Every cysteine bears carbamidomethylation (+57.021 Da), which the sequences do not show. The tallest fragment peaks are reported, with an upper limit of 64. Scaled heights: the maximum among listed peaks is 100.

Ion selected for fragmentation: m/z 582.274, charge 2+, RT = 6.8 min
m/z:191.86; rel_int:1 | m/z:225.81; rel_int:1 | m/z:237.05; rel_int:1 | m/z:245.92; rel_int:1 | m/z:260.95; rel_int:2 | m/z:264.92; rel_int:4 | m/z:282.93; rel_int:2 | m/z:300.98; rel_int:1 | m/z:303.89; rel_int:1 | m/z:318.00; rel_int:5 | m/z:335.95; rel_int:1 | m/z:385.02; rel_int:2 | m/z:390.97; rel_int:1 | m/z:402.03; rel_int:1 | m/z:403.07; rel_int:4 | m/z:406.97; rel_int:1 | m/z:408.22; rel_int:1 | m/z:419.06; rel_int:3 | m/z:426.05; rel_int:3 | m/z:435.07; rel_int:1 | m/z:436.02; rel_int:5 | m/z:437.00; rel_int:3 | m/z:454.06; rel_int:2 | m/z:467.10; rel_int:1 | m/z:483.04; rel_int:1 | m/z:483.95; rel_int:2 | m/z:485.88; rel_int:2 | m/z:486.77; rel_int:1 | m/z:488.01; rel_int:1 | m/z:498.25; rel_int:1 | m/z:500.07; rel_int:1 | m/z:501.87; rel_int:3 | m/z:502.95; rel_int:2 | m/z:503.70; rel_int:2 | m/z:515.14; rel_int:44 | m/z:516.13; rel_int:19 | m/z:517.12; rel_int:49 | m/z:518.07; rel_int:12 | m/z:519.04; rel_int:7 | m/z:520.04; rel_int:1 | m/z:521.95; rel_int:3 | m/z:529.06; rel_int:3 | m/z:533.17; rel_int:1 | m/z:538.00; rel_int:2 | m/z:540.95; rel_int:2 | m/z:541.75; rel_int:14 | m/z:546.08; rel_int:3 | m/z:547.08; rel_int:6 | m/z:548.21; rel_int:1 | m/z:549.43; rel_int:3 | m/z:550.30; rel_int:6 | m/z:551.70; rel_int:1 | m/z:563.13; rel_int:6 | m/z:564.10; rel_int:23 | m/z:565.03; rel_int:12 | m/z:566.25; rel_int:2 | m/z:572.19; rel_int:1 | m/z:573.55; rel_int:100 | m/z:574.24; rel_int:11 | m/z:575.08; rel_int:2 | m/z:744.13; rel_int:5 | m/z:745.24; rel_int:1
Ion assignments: 517.12 is b5; 574.24 is p-NH3++
Candidates:
#1 QGSM[Oxidation]PEDQKK, probability 0.90
Theoretical neutral mass: 1162.5288 Da
Matched intensity: 15%
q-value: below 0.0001
Neutral mass: 1162.533 Da
Order not fixed by the main ion series: Q1-P5, E6-K10

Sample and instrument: The sample was prepared from Escherichia coli. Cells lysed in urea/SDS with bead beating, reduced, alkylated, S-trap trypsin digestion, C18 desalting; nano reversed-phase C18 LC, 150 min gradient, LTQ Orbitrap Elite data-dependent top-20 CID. The sample: material: cells. For digestion, trypsin was used. Precursors were fragmented using CID; instrument: LTQ Orbitrap Elite. Fragment masses are of low resolution, good to about 0.5 m/z.